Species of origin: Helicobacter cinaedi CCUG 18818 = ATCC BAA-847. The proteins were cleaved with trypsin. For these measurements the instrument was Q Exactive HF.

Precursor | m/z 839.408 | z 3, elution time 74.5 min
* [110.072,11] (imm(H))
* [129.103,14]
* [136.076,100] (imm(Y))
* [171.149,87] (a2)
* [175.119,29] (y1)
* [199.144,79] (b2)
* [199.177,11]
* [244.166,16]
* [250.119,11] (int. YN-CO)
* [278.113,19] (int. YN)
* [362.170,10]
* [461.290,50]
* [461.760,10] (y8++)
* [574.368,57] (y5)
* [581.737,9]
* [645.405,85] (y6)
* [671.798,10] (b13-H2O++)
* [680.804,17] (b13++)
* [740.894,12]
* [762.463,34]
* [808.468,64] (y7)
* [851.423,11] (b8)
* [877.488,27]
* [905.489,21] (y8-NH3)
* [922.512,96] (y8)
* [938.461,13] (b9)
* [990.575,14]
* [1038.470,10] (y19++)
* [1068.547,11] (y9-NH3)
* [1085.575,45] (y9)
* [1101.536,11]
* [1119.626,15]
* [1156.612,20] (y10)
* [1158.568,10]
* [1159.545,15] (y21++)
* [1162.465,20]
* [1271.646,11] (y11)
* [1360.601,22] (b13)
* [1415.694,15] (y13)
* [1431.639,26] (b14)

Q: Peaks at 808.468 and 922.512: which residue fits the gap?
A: The two peaks differ by 114.044; this matches asparagine (N), residue mass 114.043.

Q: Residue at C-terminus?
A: R, that is, arginine.

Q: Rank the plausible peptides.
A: VVLEGHTDSYGSDAYNYALGTKR - 99%

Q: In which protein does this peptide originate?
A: Peptidoglycan-associated lipoprotein (HCBAA847_1320, A0AAI8MMZ9), residues 84 to 106.

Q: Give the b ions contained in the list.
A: b2, b8, b9, b13 and b14.